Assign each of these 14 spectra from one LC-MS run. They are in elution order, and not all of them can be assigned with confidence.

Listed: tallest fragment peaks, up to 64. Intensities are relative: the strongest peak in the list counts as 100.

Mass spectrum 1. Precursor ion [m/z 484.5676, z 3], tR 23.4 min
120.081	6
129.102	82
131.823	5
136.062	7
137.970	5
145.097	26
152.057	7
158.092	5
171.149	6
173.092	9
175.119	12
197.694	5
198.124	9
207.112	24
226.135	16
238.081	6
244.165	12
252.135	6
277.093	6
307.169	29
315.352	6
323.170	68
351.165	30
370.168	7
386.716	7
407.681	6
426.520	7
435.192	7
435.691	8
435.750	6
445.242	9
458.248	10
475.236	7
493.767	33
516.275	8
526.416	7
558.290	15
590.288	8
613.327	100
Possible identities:
* QGS[Phospho]LASSKPASNPK | 90%
Mods: phosphorylation on S3; Theoretical neutral mass: 1450.6817 Da; Explained intensity: 46%; Protein match: A-kinase anchor protein 11 (AKAP11, Q9UKA4); Location: 1609-1622; Order not fixed by the main ion series: Q1-L4, S6-K8, S11-N12, P13-K14
Annotated peaks:
- 129.102: y1-H2O
- 158.092: a2
- 244.165: y2
- 307.169: y6++
- 445.242: y4
- 458.248: y9++
- 493.767: y10++
- 516.275: y5
- 613.327: y6

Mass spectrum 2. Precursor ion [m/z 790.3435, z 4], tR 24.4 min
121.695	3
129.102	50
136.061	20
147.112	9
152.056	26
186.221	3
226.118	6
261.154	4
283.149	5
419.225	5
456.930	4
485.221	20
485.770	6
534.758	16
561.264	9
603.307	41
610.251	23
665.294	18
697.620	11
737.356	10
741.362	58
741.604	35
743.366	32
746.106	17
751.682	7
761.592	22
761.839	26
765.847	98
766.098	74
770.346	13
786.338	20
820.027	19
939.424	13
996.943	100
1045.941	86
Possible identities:
* RGS[Phospho]QNSSEHRPPASSTSEDVKAS[Phospho]PSSANK | 40%
* RGSQNS[Phospho]SEHRPPASSTSEDVKAS[Phospho]PSSANK | 25%
* RGSQNSS[Phospho]EHRPPASSTSEDVKAS[Phospho]PSSANK | 20%
The fragments leave the site open.
Protein match: Zinc finger protein 609 (ZNF609, O15014); Location: 411-439
Annotated peaks, assuming the first:
- 129.102: y1-H2O
- 147.112: y1
- 261.154: y2
- 283.149: b3-H3PO4
- 419.225: y4
- 485.221: y9++
- 485.770: y10-H3PO4++
- 534.758: y10++
- 561.264: b10-H3PO4++
- 603.307: y6
- 610.251: b10++
- 697.620: b19+++
- 737.356: b14-H3PO4++
- 743.366: y8-H3PO4
- 765.847: precursor-H3PO4++++
- 766.098: precursor-H3PO4++++ isotope
- 786.338: b14++
- 939.424: b18-H3PO4++
- 996.943: b19-H3PO4++
- 1045.941: b19++

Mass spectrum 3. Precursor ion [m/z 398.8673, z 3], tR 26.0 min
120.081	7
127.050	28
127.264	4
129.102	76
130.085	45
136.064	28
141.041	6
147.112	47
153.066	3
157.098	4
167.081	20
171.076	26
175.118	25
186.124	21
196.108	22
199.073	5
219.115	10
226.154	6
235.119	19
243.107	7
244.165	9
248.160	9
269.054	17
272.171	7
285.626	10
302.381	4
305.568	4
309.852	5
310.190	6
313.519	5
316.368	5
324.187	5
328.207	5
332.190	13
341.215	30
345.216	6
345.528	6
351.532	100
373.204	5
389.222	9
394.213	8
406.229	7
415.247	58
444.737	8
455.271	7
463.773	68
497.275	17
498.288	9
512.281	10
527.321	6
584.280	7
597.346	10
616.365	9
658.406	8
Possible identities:
* TS[Phospho]PGRPLGTTK | 90%
* T[Phospho]SPGRPLGTTK | 10%
The fragments leave the site open.
Mods: phosphorylation on S2; Theoretical neutral mass: 1193.5806 Da; Explained intensity: 41%; Protein match: UPF0461 protein C5orf24 (C5orf24, Q7Z6I8); Location: 120-130; Order not fixed by the main ion series: T1-S2, G4-R5, P6-L7, G8-T9
Annotated peaks, assuming the first:
- 129.102: y1-H2O
- 130.085: y1-NH3
- 147.112: y1
- 171.076: b2-H3PO4
- 248.160: y2
- 269.054: b2
- 406.229: y4
- 415.247: y8++
- 463.773: y9++
- 498.288: y10-H3PO4++
- 616.365: y6

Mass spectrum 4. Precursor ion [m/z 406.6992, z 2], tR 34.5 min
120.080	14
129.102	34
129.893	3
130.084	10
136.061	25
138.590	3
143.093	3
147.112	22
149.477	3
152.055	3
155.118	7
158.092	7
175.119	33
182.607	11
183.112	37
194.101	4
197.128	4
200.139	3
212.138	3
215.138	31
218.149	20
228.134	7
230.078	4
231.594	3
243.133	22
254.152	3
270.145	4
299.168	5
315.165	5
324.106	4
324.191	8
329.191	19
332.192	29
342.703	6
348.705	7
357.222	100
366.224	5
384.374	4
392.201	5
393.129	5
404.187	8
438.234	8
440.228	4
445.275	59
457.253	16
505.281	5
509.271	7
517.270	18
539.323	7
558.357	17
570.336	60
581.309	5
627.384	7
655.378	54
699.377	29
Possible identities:
* SS[Phospho]ILNAK | 45%
* S[Phospho]SILNAK | 25%
* S[Phospho]SLLNAK | 25%
Annotated peaks, assuming the first:
- 129.102: y1-H2O
- 130.084: y1-NH3
- 147.112: y1
- 200.139: y2-H2O
- 218.149: y2
- 270.145: b3-H3PO4
- 299.168: internal-LNA
- 315.165: y3-NH3
- 332.192: y3
- 445.275: y4
- 558.357: y5
- 627.384: y6-H3PO4

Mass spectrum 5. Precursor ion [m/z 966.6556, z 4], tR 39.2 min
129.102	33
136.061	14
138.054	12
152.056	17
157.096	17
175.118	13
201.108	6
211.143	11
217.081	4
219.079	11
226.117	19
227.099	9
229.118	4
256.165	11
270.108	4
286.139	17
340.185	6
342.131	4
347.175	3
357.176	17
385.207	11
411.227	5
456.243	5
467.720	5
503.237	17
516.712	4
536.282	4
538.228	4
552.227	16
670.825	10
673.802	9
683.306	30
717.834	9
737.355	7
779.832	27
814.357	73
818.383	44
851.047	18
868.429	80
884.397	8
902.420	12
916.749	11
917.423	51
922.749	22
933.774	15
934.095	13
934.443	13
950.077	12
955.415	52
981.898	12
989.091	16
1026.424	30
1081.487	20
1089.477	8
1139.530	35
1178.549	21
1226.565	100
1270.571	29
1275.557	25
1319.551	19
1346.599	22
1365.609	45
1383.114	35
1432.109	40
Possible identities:
* VGVEASEETPQTSSSSARPGT[Phospho]PS[Phospho]DHQSQEASQFER | 55%
Annotated peaks:
- 129.102: a2
- 157.096: b2
- 175.118: y1
- 226.117: y3++
- 256.165: b3
- 286.139: internal-GVE
- 357.176: internal-GVEA
- 385.207: b4
- 456.243: b5
- 673.802: y11++
- 737.355: y6
- 814.357: y14-H3PO4++
- 884.397: b9-H2O
- 981.898: y17-H3PO4++
- 1081.487: y9
- 1346.599: y11

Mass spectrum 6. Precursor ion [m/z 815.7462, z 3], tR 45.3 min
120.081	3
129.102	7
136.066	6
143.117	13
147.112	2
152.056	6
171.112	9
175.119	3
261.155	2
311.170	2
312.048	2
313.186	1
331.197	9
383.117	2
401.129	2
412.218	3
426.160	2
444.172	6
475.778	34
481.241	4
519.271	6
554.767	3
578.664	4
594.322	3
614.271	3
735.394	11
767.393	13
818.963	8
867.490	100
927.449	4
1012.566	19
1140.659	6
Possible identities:
* GIAS[Phospho]TSDPPTANIKPTPVVSTPSK | 55%
* GIASTS[Phospho]DPPTANIKPTPVVSTPSK | 20%
* GIAST[Phospho]SDPPTANIKPTPVVSTPSK | 15%
The fragments leave the site open.
Protein match: Nucleoprotein TPR (TPR, P12270); Location: 1657-1680
Annotated peaks, assuming the first:
- 129.102: y1-H2O
- 143.117: a2
- 147.112: y1
- 171.112: b2
- 311.170: b4-H3PO4
- 313.186: y3-H2O
- 331.197: y3
- 412.218: b5-H3PO4
- 481.241: internal-PPTAN
- 519.271: y5
- 594.322: internal-PPTANI
- 614.271: b7-H3PO4
- 767.393: b16-H3PO4++
- 818.963: y16++
- 867.490: y17++
- 1012.566: y10
- 1140.659: y11

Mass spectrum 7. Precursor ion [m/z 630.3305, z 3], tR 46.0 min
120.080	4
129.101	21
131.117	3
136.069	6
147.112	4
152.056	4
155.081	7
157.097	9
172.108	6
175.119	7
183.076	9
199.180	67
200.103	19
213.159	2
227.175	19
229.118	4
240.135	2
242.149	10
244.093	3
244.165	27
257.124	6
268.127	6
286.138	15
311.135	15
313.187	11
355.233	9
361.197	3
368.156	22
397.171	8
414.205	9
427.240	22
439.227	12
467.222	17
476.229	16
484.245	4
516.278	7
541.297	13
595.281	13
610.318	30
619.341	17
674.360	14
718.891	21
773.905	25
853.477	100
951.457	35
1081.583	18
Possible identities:
* LLQAQGVEVPSKDS[Phospho]LPK | 80%
* LLQAQGVEVPS[Phospho]KDSLPK | 20%
The fragments leave the site open.
Protein match: Eukaryotic translation initiation factor 5B (EIF5B, O60841); Location: 425-441
Annotated peaks, assuming the first:
- 129.101: y1-H2O
- 147.112: y1
- 157.097: internal-GV
- 172.108: internal-QA-CO
- 199.180: a2
- 200.103: internal-QA
- 227.175: b2
- 229.118: internal-VE
- 242.149: internal-LQ
- 244.165: y2
- 257.124: internal-AQG
- 268.127: internal-GVE-H2O
- 286.138: internal-GVE
- 311.135: y5-H2O++
- 313.187: internal-LQA
- 355.233: b3
- 427.240: y8-H3PO4++
- 467.222: y8-H2O++
- 476.229: y8++
- 541.297: y5-H3PO4
- 619.341: y12-H3PO4++
- 674.360: b13-H2O++
- 718.891: y14-H3PO4++
- 853.477: y8-H3PO4
- 951.457: y8
- 1081.583: y10-H3PO4

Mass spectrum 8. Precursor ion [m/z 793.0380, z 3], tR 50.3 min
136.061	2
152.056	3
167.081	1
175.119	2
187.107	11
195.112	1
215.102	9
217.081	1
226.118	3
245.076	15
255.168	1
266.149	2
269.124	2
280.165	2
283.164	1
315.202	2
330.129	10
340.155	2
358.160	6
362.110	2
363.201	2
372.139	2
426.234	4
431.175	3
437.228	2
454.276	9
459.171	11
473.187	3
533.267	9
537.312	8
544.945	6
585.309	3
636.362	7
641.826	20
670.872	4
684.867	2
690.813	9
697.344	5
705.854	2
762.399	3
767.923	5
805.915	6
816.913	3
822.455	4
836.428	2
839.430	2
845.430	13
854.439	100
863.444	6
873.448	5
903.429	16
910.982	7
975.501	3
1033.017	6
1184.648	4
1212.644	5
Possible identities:
* DVDELPSLQPSVGS[Phospho]PSRPSSSR | 75%
* DVDELPSLQPS[Phospho]VGSPSRPSSSR | 20%
The fragments leave the site open.
Protein match: Striatin (STRN, O43815); Location: 363-384
Annotated peaks, assuming the first:
- 175.119: y1
- 187.107: a2
- 215.102: b2
- 217.081: internal-DE-CO
- 226.118: internal-QP
- 245.076: internal-DE
- 330.129: b3
- 358.160: internal-DEL
- 426.234: internal-PSLQ
- 431.175: a4
- 437.228: y8++
- 459.171: b4
- 533.267: y5
- 641.826: y13-H3PO4++
- 690.813: y13++
- 705.854: y14-H3PO4++
- 762.399: y15-H3PO4++
- 805.915: y16-H3PO4++
- 854.439: y17-H3PO4++
- 873.448: y8
- 903.429: y17++
- 910.982: y18-H3PO4++
- 975.501: y19-H3PO4++
- 1033.017: y20-H3PO4++

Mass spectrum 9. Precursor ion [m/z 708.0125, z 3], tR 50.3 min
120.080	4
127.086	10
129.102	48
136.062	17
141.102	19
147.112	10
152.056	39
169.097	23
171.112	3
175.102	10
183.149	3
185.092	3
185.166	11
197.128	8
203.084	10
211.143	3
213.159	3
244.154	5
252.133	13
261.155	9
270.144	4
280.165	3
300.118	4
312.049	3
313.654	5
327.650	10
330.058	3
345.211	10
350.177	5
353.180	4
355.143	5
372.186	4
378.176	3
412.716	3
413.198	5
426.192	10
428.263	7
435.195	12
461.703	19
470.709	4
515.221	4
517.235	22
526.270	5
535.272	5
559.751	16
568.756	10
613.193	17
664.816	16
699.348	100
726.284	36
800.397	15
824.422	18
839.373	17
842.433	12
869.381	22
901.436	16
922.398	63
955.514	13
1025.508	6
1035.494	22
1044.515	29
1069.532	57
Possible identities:
* RSS[Phospho]SDLITLPATTPPC[Carbamidomethyl]PTK | 35%
* RS[Phospho]SSDLITLPATTPPC[Carbamidomethyl]PTK | 30%
* RSSS[Phospho]DLITLPATTPPC[Carbamidomethyl]PTK | 30%
The fragments leave the site open.
Protein match: SH3 and PX domain-containing protein 2A (SH3PXD2A, Q5TCZ1); Location: 817-835
Annotated peaks, assuming the first:
- 129.102: y1-H2O
- 141.102: internal-PA-CO
- 147.112: y1
- 169.097: internal-PA
- 183.149: internal-LP-CO
- 211.143: internal-LP
- 252.133: internal-PAT-H2O
- 270.144: internal-PAT
- 345.211: y3
- 350.177: y6++
- 355.143: internal-PPC[Carbamidomethyl]
- 461.703: b8-H2O++
- 470.709: b8++
- 515.221: b5-H3PO4
- 526.270: y10-H2O++
- 535.272: y10++
- 613.193: b5
- 699.348: y6
- 726.284: b6
- 800.397: y7
- 839.373: b7
- 842.433: b8-H3PO4
- 901.436: y8
- 922.398: b8-H2O
- 955.514: b9-H3PO4
- 1035.494: b9-H2O
- 1069.532: y10

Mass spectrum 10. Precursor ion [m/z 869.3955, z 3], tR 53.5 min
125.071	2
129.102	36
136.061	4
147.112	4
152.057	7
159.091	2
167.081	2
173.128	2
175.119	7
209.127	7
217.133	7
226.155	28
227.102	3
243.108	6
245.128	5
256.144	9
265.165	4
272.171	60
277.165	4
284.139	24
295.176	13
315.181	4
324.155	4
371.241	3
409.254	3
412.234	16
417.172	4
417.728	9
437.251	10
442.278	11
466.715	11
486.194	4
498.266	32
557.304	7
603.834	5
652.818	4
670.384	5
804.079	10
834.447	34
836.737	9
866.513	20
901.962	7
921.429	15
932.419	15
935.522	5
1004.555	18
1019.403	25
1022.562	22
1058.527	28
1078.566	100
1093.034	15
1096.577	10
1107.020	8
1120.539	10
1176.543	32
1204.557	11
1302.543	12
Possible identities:
* KPS[Phospho]PSESPEPWKPFPAVS[Phospho]PEPR | 90%
Mods: phosphorylation on S3 and phosphorylation on S18; Theoretical neutral mass: 2605.1655 Da; Explained intensity: 69%; Protein match: Chromosome alignment-maintaining phosphoprotein 1 (CHAMP1, Q96JM3); Location: 280-301; Order not fixed by the main ion series: K1-P2, S3-E9, P10-W11, P13-F14, P15-S18, P19-E20
Annotated peaks:
- 159.091: imm. W
- 175.119: y1
- 209.127: b2-NH3
- 217.133: internal-PF-CO
- 226.155: b2
- 227.102: internal-PE
- 245.128: internal-PF
- 256.144: internal-PW-CO
- 272.171: y2
- 284.139: internal-PW
- 295.176: b3-H3PO4
- 315.181: internal-WK
- 324.155: internal-PEP
- 412.234: internal-PWK
- 417.728: y8-H3PO4++
- 466.715: y8++
- 498.266: y4
- 603.834: y11-H3PO4++
- 652.818: y11++
- 834.447: y8-H3PO4
- 836.737: precursor-H3PO4+++
- 901.962: y16-H3PO4++
- 921.429: b9-H3PO4
- 932.419: y8
- 1019.403: b9
- 1058.527: y19-H3PO4++
- 1078.566: y10-H3PO4
- 1176.543: y10
- 1204.557: b11-H3PO4
- 1302.543: b11

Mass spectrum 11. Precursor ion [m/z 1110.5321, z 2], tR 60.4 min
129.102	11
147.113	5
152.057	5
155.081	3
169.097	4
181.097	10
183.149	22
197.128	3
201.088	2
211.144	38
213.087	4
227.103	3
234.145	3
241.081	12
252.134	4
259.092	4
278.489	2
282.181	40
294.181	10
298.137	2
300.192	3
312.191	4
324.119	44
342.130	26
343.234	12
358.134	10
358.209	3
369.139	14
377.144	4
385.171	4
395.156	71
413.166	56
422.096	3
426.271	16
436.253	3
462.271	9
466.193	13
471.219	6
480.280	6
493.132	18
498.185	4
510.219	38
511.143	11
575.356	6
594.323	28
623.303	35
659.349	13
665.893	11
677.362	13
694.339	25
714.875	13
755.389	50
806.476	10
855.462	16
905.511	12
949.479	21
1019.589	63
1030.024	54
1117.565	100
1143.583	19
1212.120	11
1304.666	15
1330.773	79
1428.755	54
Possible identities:
* [Acetyl]-S[Phospho]ETAPLAPTIPAPAEKT[Phospho]PVK | 80%
* [Acetyl]-SET[Phospho]APLAPTIPAPAEKT[Phospho]PVK | 20%
The fragments leave the site open.
Protein match: Histone H1.3 (H1-3, P16402); Location: 2-21
Annotated peaks, assuming the first:
- 129.102: y1-H2O
- 147.113: y1
- 169.097: internal-AP
- 183.149: internal-PL-CO
- 197.128: internal-PV
- 201.088: internal-AE
- 211.144: internal-PL
- 241.081: b2-H3PO4
- 282.181: internal-APL
- 294.181: internal-PTI-H2O
- 298.137: internal-PAE
- 312.191: internal-PTI
- 342.130: b3-H3PO4
- 343.234: y3
- 413.166: b4-H3PO4
- 422.096: b3-H2O
- 426.271: y4-H3PO4
- 480.280: internal-PLAPT
- 493.132: b4-H2O
- 510.219: b5-H3PO4
- 511.143: b4
- 594.323: internal-PAPAEK
- 623.303: b6-H3PO4
- 665.893: y13-H3PO4++
- 694.339: b7-H3PO4
- 714.875: y13++
- 806.476: y16-H3PO4++
- 855.462: y16++
- 949.479: y8
- 1019.589: y10-H3PO4
- 1117.565: y10
- 1330.773: y13-H3PO4
- 1428.755: y13

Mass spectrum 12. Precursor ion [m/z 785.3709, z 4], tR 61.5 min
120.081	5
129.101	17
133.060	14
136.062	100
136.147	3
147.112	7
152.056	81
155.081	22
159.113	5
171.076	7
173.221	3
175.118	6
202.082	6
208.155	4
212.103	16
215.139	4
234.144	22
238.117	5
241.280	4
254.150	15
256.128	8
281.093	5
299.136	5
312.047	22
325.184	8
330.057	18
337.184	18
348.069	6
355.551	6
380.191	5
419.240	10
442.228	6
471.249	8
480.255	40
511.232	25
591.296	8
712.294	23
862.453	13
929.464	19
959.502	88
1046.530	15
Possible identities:
* NSPMAQT[Phospho]PPC[Carbamidomethyl]HLPNIPGVTSPGTLIEDSK | 80%
Annotated peaks:
- 129.101: y1-H2O
- 147.112: y1
- 202.082: b2
- 234.144: y2
- 238.117: internal-PGT-H2O
- 254.150: internal-PGV
- 256.128: internal-PGT
- 299.136: b3
- 325.184: internal-LPN
- 442.228: internal-PGVTS
- 471.249: y9-H2O++
- 480.255: y9++
- 591.296: y5
- 712.294: b7-H3PO4
- 862.453: y8
- 959.502: y9
- 1046.530: y10

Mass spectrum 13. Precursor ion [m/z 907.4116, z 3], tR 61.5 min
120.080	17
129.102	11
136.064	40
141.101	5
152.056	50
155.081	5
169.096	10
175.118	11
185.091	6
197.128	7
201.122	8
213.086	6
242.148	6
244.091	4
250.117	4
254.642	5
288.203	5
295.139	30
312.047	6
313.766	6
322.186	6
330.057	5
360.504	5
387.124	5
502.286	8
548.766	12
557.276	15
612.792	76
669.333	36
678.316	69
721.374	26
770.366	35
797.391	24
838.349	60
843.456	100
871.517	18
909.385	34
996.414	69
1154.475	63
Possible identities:
* SSLHLMQTS[Phospho]FQLLSASAC[Carbamidomethyl]PEYNR | 60%
* SSLHLMQT[Phospho]SFQLLSASAC[Carbamidomethyl]PEYNR | 25%
The fragments leave the site open.
Protein match: TATA element modulatory factor (TMF1, P82094); Location: 284-306
Annotated peaks, assuming the first:
- 120.080: imm. F
- 175.118: y1
- 201.122: internal-SL
- 242.148: internal-QL
- 669.333: b6
- 678.316: y5
- 797.391: b7
- 838.349: y6
- 909.385: y7
- 996.414: y8
- 1154.475: y10

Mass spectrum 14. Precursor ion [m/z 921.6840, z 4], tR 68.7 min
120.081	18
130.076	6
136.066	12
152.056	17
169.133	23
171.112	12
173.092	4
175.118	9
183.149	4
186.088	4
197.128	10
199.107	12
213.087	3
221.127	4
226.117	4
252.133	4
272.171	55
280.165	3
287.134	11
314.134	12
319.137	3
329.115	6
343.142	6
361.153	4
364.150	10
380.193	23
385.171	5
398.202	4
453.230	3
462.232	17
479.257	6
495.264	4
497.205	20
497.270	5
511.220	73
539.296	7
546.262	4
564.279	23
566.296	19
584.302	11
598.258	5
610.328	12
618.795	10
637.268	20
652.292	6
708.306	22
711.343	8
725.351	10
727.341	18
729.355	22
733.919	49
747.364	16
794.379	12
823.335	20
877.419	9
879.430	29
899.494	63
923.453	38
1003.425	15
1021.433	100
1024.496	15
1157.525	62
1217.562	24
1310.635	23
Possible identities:
* GGATPLSYPSPGPQPPGPSWTATFDPVPTDAPTS[Phospho]PR | 80%
* GGATPLSYPSPGPQPPGPSWTATFDPVPTDAPT[Phospho]SPR | 5%
The fragments leave the site open.
Protein match: Serine/threonine-protein phosphatase 6 regulatory subunit 1 (PPP6R1, Q9UPN7); Location: 693-728
Annotated peaks, assuming the first:
- 120.081: imm. F
- 169.133: internal-PV-CO
- 171.112: internal-TP-CO
- 173.092: internal-AT
- 175.118: y1
- 186.088: b3
- 197.128: internal-PV
- 199.107: internal-TP
- 213.087: internal-DP
- 226.117: internal-PQ
- 252.133: internal-PGP
- 272.171: y2
- 287.134: b4
- 314.134: internal-PTD
- 319.137: y5++
- 364.150: internal-TFD
- 380.193: internal-PGPQ
- 385.171: internal-PTDA
- 462.232: y9-H3PO4++
- 479.257: b6-H2O
- 497.270: b6
- 511.220: y9++
- 539.296: y5-H3PO4
- 564.279: internal-PSPGPQ
- 566.296: b7-H2O
- 584.302: b7
- 610.328: y6-H3PO4
- 637.268: y5
- 708.306: y6
- 725.351: y7-H3PO4
- 729.355: b8-H2O
- 747.364: b8
- 823.335: y7
- 923.453: y9-H3PO4
- 1003.425: y9-H2O
- 1021.433: y9
- 1217.562: y11
- 1310.635: b14

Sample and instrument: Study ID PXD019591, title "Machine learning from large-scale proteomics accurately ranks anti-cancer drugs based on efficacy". Species sampled: Homo sapiens. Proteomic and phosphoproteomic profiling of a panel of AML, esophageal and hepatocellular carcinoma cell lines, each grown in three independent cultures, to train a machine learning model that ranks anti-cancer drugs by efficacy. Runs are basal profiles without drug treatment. Conditions of this sample: material: cancer cell line. Proteins were digested with trypsin. Acquisition was done on Q Exactive Plus.